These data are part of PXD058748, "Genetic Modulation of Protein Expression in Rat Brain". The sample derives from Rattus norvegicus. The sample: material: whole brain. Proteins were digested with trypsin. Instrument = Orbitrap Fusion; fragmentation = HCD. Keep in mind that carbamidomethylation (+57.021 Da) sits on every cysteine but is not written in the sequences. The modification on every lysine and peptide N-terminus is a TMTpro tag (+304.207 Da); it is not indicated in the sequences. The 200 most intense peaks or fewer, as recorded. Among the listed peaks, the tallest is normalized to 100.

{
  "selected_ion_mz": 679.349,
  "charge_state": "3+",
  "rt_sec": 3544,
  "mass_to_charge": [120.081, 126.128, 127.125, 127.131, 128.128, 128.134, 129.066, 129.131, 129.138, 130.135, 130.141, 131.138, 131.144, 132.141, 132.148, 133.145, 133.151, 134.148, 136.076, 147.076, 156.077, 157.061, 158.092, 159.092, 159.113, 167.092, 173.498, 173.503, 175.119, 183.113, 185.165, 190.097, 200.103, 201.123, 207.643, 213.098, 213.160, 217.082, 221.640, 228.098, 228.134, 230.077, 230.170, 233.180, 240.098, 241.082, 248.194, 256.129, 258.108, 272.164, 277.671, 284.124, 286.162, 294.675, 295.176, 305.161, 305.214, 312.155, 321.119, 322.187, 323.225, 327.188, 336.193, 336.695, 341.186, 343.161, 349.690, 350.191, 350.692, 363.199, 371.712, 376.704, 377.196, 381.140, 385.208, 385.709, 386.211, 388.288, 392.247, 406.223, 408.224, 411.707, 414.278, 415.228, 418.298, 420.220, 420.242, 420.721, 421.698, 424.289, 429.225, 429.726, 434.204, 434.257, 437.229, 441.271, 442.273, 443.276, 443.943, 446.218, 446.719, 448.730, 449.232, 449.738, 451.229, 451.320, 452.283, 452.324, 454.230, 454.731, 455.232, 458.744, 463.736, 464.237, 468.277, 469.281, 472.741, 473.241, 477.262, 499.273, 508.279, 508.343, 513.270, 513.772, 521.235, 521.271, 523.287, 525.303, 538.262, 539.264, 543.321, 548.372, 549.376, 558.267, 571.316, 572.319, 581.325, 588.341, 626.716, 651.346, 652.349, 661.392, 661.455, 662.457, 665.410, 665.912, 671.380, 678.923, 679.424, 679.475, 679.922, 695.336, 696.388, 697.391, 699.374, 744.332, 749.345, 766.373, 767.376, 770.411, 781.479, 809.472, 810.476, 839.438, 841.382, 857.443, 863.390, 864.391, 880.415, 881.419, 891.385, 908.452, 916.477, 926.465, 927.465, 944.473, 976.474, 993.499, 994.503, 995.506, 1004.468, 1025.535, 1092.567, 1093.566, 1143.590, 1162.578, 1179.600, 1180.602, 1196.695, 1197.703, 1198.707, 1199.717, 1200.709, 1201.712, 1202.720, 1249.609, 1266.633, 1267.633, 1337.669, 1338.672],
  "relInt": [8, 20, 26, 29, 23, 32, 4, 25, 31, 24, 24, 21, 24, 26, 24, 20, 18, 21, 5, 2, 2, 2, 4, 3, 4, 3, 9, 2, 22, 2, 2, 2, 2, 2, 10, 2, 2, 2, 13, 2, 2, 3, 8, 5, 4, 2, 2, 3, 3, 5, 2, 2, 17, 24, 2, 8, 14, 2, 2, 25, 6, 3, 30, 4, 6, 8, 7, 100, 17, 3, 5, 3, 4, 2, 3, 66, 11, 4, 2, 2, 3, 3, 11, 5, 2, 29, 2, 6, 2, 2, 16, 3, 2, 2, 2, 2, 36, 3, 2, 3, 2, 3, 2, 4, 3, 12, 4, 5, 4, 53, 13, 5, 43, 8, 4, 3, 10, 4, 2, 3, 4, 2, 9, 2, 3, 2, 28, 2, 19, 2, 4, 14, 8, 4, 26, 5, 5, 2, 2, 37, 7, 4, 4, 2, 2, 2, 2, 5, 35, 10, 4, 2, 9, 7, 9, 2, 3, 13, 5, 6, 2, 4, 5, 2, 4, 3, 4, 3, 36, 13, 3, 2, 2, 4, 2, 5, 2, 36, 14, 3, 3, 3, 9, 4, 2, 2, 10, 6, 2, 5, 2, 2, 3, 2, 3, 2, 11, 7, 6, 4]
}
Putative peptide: HEQASSVLNDISEFR, confident
PTMs: only the fixed ones
Elemental formula: C81[13C]7H139N23[15N]2O30
Calculated mass: 2035.0295 Da
Bonds covered: 14 of 14
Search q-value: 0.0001
Order not shown by the fragments: none
Labelled peaks:
imm(F)	120.081
tag reporter	126.128
tag reporter	127.125
tag reporter	127.131
tag reporter	128.128
tag reporter	128.134
tag reporter	129.131
tag reporter	129.138
tag reporter	130.135
tag reporter	130.141
tag reporter	131.138
tag reporter	131.144
tag reporter	132.141
tag reporter	132.148
tag reporter	133.145
tag reporter	133.151
tag reporter	134.148
y1-NH3	158.092
y1	175.119
IS-H2O internal	183.113
VL-CO internal	185.165
QA internal	200.103
IS internal	201.123
VL internal	213.160
SE internal	217.082
b1 2+	221.640
LN internal	228.134
ND internal	230.077
EQ-H2O internal	240.098
EQ internal	258.108
b2 2+	286.162
y2-NH3	305.161
whole tag	305.214
y2	322.187
b3-H2O 2+	341.186
LND internal	343.161
b3 2+	350.191
b3 2+ isotope	350.692
b4-H2O 2+	376.704
b4-NH3 2+	377.196
b4 2+	385.709
b4 2+ isotope	386.211
a1	414.278
b5-H2O 2+	420.220
b5-H2O 2+ isotope	420.721
b5 2+	429.225
b5 2+ isotope	429.726
y3-NH3	434.204
b1	442.273
b1 isotope	443.276
y3	451.229
b6-H2O 2+	463.736
b6-H2O 2+ isotope	464.237
b6 2+	472.741
b6 2+ isotope	473.241
b7-H2O 2+	513.270
b7-H2O 2+ isotope	513.772
y4-NH3	521.235
y4	538.262
y4 isotope	539.264
a2	543.321
b2	571.316
b2 isotope	572.319
y5	651.346
y5 isotope	652.349
a3	671.380
b3	699.374
y6-NH3	749.345
y6	766.373
y6 isotope	767.376
b4	770.411
b5-H2O	839.438
b5	857.443
y7-NH3	863.390
y7-NH3 isotope	864.391
y7	880.415
y7 isotope	881.419
a6	916.477
b6-H2O	926.465
b6-H2O isotope	927.465
b6	944.473
y8-NH3	976.474
y8	993.499
y8 isotope	994.503
y8 2nd isotope	995.506
b7-H2O	1025.535
y9	1092.567
y9 isotope	1093.566
y10-NH3	1162.578
y10	1179.600
y10 isotope	1180.602
y11-NH3	1249.609
y11	1266.633
y11 isotope	1267.633
y12	1337.669
y12 isotope	1338.672